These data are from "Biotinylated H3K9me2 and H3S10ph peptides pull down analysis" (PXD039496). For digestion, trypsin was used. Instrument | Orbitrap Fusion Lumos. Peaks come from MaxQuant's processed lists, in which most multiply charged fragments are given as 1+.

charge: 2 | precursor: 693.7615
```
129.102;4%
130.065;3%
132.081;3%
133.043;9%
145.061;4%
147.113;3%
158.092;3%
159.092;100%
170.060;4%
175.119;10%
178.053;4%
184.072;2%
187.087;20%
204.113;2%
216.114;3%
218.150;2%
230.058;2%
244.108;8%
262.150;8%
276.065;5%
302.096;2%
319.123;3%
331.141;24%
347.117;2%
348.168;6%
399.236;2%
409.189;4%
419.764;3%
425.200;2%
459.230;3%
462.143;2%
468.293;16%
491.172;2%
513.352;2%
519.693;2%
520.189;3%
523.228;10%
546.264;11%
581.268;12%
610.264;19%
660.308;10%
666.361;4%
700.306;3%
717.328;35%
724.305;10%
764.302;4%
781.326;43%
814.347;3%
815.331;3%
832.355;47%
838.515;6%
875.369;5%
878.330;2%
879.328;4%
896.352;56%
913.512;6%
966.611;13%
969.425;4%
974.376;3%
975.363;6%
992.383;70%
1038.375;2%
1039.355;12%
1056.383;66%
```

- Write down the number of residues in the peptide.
  A total of 12 residues.

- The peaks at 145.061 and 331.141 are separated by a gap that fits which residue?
  Difference 186.080, in line with tryptophan (W) (residue mass 186.079).

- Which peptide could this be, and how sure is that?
  SGWC[+57.0215]DGNSNM[+15.9949]SR, very strong, 99%

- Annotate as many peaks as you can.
  133.043: Imm-C(cam); 145.061: b2; 158.092: y1-NH3; 159.092: Imm-W; 175.119: y1; 216.114: internal GW-CO; 244.108: internal GW; 262.150: y2; 276.065: internal C[+57.0215]D; 319.123: internal WC[+57.0215]-CO; 331.141: b3; 347.117: internal WC[+57.0215]; 409.189: y3; 459.230: y4-CH4SO; 462.143: internal WC[+57.0215]D; 491.172: b4; 519.693: y9-H2O++; 520.189: y9-NH3++; 523.228: y4; 546.264: y5-CH4SO; 610.264: y5; 660.308: y6-CH4SO; 717.328: y7-CH4SO; 724.305: y6; 764.302: y7-NH3; 781.326: y7; 832.355: y8-CH4SO; 878.330: y8-H2O; 879.328: y8-NH3; 896.352: y8; 992.383: y9-CH4SO; 1038.375: y9-H2O; 1039.355: y9-NH3; 1056.383: y9

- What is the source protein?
  Plakophilin-1 (Pkp1, P97350), residues 385 to 396.